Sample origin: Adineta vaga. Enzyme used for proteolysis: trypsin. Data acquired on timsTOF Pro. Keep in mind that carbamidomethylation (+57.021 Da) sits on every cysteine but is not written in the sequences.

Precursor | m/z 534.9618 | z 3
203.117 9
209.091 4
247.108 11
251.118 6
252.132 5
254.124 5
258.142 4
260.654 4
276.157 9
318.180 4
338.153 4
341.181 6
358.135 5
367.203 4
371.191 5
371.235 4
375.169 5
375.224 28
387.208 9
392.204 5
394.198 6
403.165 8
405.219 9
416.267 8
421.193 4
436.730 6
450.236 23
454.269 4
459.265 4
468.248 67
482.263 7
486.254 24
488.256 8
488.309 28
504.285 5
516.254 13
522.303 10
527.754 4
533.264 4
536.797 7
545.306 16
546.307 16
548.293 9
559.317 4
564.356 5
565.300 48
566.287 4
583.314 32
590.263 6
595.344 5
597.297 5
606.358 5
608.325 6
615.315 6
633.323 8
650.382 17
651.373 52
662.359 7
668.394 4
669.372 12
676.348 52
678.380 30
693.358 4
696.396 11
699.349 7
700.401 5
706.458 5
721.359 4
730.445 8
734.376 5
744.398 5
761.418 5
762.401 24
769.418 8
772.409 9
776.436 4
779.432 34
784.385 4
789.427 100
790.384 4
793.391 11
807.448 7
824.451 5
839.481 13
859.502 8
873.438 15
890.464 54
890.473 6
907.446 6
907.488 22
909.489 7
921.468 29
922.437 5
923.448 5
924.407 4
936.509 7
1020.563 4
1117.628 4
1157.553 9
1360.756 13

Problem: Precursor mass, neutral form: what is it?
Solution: Applying (m/z − 1.00728) × 3 yields 1601.864 Da.

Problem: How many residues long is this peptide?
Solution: It contains 13 residues.

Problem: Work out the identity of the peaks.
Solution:
mz,ion
276.157,y2 +EK
375.224,y3 +V
488.309,y4 +L
651.373,y5 +Y
779.432,y6 +Q
907.488,y7 +Q
1020.563,y8 +L
1117.628,y9 +P
559.317,y9++
1360.756,y11 +KD
371.235,b3 +EIK
486.254,b4 +D
583.314,b5 +P
696.396,b6 +L
824.451,b7 +Q
258.142,y2-H2O
761.418,y6-H2O
762.401,y6-NH3
890.464,y7-NH3
608.325,y10-NH3++
468.248,b4-H2O
565.300,b5-H2O
566.287,b5-NH3
678.380,b6-H2O
341.181,int. KDP
454.269,int. IKDP
504.285,int. QYLV

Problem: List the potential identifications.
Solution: EIKDPLQQYLVEK
Reliability: 99%